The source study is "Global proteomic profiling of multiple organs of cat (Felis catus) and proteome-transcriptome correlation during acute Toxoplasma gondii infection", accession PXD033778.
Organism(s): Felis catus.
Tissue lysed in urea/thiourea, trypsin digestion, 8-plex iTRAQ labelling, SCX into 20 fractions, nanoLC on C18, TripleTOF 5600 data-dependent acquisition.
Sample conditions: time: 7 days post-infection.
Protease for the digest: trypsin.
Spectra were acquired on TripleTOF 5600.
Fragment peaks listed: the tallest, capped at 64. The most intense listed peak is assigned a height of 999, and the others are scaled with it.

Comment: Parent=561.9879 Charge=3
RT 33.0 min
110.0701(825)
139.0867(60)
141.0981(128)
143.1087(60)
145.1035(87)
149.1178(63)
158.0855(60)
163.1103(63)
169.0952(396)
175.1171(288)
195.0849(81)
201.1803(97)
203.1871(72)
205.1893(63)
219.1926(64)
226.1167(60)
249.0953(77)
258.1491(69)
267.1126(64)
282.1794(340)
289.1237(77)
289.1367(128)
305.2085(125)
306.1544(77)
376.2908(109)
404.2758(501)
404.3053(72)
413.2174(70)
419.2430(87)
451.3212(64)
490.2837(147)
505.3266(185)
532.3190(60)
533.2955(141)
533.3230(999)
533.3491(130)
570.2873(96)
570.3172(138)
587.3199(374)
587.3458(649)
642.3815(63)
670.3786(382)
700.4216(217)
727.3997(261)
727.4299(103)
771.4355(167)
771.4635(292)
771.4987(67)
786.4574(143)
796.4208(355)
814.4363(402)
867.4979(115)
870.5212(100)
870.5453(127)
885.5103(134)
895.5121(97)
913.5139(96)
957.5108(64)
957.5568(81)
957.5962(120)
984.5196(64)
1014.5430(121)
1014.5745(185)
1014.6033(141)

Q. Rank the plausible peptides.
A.
* (itraq8)-VEHGSVALPAIMR | 0.99

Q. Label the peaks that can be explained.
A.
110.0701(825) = immonium H
139.0867(60) = ?
141.0981(128) = ?
143.1087(60) = ?
145.1035(87) = ?
149.1178(63) = ?
158.0855(60) = ?
163.1103(63) = ?
169.0952(396) = internal PA
175.1171(288) = y1
195.0849(81) = ?
201.1803(97) = ?
203.1871(72) = ?
205.1893(63) = ?
219.1926(64) = ?
226.1167(60) = ?
249.0953(77) = ?
258.1491(69) = ?
267.1126(64) = ?
282.1794(340) = internal ALP
289.1237(77) = ?
289.1367(128) = y2-NH3
305.2085(125) = ?
306.1544(77) = y2
376.2908(109) = a1
404.2758(501) = b1
404.3053(72) = ?
413.2174(70) = ?
419.2430(87) = y3
451.3212(64) = ?
490.2837(147) = y4
505.3266(185) = a2
532.3190(60) = ?
533.2955(141) = ?
533.3230(999) = b2
533.3491(130) = ?
570.2873(96) = ?
570.3172(138) = y5-NH3
587.3199(374) = ?
587.3458(649) = ?
642.3815(63) = a3
670.3786(382) = b3
700.4216(217) = y6
727.3997(261) = b4
727.4299(103) = ?
771.4355(167) = ?
771.4635(292) = y7
771.4987(67) = ?
786.4574(143) = ?
796.4208(355) = b5-H2O
814.4363(402) = b5
867.4979(115) = ?
870.5212(100) = y8
870.5453(127) = ?
885.5103(134) = a6
895.5121(97) = ?
913.5139(96) = b6
957.5108(64) = ?
957.5568(81) = y9
957.5962(120) = ?
984.5196(64) = ?
1014.5430(121) = ?
1014.5745(185) = y10
1014.6033(141) = ?

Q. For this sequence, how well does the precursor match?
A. theoretical_mz=561.9888; error=-1.5 ppm.

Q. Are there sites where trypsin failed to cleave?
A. It has none.

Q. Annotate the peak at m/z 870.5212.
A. You are looking at y8 at m/z 870.5212, which corresponds to the last 8 residues (VALPAIMR), charge 1+.

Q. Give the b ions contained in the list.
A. b1, b2, b3, b4, b5 and b6.